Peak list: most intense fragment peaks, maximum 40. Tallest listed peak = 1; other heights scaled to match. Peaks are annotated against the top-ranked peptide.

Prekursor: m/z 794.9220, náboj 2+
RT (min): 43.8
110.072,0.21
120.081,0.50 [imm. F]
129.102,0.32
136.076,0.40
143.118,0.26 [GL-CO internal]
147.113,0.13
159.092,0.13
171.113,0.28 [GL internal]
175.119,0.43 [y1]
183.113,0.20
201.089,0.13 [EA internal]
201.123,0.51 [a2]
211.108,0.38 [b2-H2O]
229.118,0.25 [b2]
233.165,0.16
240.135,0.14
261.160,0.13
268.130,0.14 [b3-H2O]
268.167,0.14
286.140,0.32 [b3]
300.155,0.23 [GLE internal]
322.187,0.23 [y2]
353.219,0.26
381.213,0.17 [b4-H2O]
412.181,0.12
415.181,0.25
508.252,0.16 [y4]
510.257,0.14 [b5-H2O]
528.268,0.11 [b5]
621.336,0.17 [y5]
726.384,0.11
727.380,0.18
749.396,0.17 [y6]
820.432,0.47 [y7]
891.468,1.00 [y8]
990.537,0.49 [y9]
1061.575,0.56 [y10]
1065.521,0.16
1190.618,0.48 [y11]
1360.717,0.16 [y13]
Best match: EVGLEAVAAQLGEFR
Estimated probability: 99%
Modified residues: none
Chemical formula: C70H113N19O23
Calculated monoisotopic mass: 1587.8257 Da
Share of listed intensity explained: 72%
Protein match: ATP-dependent 6-phosphofructokinase (EmuJ_001128600, A0A068YG69)
Taxon: Echinococcus multilocularis
Measured neutral mass: 1587.829 Da
Stretches of unproven order: E1-V2, G12-E13

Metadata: The sample is from Echinococcus multilocularis. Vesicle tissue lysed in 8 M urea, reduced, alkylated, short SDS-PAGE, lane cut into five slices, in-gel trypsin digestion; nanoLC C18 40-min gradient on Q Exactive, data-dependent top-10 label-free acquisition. Peptides were produced with trypsin as the protease. Precursors were fragmented using HCD.